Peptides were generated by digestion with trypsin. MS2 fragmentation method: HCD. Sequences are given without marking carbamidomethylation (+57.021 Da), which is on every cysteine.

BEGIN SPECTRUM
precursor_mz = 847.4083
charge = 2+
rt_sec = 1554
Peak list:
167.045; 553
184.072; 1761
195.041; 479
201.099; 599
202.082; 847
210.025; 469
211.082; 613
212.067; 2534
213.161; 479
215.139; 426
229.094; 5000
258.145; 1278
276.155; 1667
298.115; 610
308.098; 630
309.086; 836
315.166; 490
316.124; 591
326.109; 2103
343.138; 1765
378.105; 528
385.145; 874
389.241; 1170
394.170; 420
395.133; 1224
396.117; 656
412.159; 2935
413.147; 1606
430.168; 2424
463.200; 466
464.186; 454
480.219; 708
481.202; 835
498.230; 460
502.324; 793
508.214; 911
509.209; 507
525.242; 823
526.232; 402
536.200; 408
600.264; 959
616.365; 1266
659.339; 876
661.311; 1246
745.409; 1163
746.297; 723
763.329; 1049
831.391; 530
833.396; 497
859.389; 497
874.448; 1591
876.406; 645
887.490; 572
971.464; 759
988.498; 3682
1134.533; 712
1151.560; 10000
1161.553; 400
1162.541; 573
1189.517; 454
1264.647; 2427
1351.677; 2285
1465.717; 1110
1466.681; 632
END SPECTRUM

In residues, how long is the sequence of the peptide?
14 residues in total.

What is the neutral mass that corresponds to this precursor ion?
By the relation M = (m/z − 1.00728) × 2, M is 1692.802 Da.

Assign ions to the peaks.
* 1151.56 = y9
* 229.09 = b2
* 988.50 = y8
* 412.16 = b4-H2O
* 212.07 = b2-NH3
* 1264.65 = y10
* 430.17 = b4
* 1351.68 = y11
* 326.11 = b3-NH3
* 343.14 = b3
* 184.07 = int NS-H2O
* 276.16 = y2
* 413.15 = b4-NH3
* 874.45 = y7
* 258.15 = y2-H2O
* 616.37 = y5
* 389.24 = y3
* 745.41 = y6
* 1465.72 = y12
* 202.08 = int NS
* 525.24 = b5-H2O
* 502.32 = y4
* 971.46 = y8-NH3
* 1134.53 = y9-NH3
* 211.08 = b2-H2O
* 298.12 = int NNS-H2O
* 201.10 = a2
* 316.12 = int NNS
* 315.17 = int NSI
* 536.20 = int YNEE
* 526.23 = b5-NH3

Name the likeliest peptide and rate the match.
NNNSIYNEENLIEK
Estimated confidence: 99%
Alternatives: none in contention

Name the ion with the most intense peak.
m/z 1151.560 is identified as y9, representing the last 9 residues (YNEENLIEK), charge 1+.

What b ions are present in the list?
b2, b3 and b4.

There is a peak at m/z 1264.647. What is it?
Peak at m/z 1264.647, assigned y10: the last 10 residues (IYNEENLIEK), charge 1+.

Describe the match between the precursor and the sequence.
By calculation the m/z is 847.4050, which means an error of +3.9 ppm.